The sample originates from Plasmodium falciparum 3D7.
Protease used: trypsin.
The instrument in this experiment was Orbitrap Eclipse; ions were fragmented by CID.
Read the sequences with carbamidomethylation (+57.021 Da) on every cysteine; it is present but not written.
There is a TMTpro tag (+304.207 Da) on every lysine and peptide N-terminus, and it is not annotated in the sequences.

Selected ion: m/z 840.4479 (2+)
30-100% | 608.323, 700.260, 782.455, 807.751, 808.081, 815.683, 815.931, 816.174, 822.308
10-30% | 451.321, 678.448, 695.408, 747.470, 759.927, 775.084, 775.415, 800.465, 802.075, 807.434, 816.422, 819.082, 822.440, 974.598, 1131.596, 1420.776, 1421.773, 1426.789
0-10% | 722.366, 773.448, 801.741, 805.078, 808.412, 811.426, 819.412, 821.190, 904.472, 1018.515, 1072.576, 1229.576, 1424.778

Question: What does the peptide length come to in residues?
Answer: Residues: 9.

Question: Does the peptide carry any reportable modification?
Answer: Yes. Modification entry: phosphorylation on S6.

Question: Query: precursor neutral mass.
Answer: 1678.881 Da, obtained as 2 × (m/z − 1.00728).

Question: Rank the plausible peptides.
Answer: STDNIS[+79.9663]NIK
Confidence: 0.99
Could also be: none in contention

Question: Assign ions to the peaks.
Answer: b3 608.32; y1 451.32; y6-H3PO4 974.60; b8-H3PO4 1131.60; y4-H3PO4 747.47; y3 678.45; b4 722.37; b6-H3PO4 904.47; b7-H3PO4 1018.52; b8 1229.58; y6 1072.58

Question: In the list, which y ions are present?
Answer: y1, y3 and y6.